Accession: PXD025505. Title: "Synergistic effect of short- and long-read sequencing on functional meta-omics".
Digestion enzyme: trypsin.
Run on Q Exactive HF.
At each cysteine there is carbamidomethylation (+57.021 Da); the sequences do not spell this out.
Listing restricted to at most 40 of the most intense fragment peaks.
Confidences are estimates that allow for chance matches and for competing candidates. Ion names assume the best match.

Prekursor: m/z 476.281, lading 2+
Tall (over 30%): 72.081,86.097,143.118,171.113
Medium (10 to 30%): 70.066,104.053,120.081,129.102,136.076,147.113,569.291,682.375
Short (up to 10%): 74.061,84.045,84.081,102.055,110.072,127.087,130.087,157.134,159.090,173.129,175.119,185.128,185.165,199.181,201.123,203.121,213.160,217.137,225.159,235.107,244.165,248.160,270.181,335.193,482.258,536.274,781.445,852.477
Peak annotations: 147.113 is y1 +K, 248.160 is y2 +T, 335.193 is y3 +S, 482.258 is y4 +F, 569.291 is y5 +S, 682.375 is y6 +L, 781.445 is y7 +V, 852.477 is y8 +A, 171.113 is b2 +VA, 270.181 is b3 +V, 129.102 is y1-H2O, 130.087 is y1-NH3, 143.118 is a2, 173.129 is int. LS-CO, 185.165 is int. VL-CO, 201.123 is int. LS, 213.160 is int. VL, 235.107 is int. SF, 72.081 is imm V, 74.061 is imm T, 84.081 is imm K-NH3, 86.097 is imm L/I, 120.081 is imm F
Peptide: VAVLSFSTK, 0.99
Formula: C44H74N10O13
Monoisotopic mass: 950.5437 Da
Intensity explained: 78%
Cleavages seen: 8 of 8
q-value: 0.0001